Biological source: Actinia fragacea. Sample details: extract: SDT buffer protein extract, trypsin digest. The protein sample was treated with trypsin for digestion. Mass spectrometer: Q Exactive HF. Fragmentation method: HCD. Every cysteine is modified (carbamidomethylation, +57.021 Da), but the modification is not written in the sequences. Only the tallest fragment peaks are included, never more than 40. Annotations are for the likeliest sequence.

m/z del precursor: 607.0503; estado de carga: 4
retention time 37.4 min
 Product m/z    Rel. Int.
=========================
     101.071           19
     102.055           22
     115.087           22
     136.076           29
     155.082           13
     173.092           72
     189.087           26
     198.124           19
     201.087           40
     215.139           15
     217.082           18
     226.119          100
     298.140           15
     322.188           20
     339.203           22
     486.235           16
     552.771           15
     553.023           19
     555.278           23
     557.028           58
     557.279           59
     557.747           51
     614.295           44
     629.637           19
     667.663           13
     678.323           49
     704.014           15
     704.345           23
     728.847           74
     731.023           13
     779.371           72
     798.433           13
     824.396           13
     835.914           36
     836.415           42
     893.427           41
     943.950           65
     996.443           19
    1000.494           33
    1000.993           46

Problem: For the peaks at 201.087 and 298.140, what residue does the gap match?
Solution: The residue matching the gap of 97.053 is proline (P), residue mass 97.053.

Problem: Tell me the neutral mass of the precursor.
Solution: The m/z less the proton mass (1.00728), all multiplied by 4, is 2424.172 Da.

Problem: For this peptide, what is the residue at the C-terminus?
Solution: It is arginine (R).

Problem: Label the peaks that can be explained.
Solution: 557.747 (y9²⁺), 614.295 (y10²⁺), 678.323 (y11²⁺), 728.847 (y12²⁺), 486.235 (y12³⁺), 779.371 (y13²⁺), 835.914 (y14²⁺), 893.427 (y15²⁺), 943.950 (y16²⁺), 629.637 (y16³⁺), 1000.494 (y17²⁺), 557.028 (y19⁴⁺), 201.087 (b2), 298.140 (b3), 173.092 (a2), 189.087 (int(TD-CO)), 198.124 (int(PQ-CO)), 215.139 (int(IT)), 217.082 (int(TD)), 226.119 (int(PQ)), 339.203 (int(PQI)), 555.278 (int(PQITD)), 101.071 (imm Q), 102.055 (imm E), 557.279 (y19⁴⁺ M+1), 836.415 (y14²⁺ M+1), 1000.993 (y17²⁺ M+1)

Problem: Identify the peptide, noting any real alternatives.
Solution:
* AEPQITDLTTQLHNSRDENSR | confident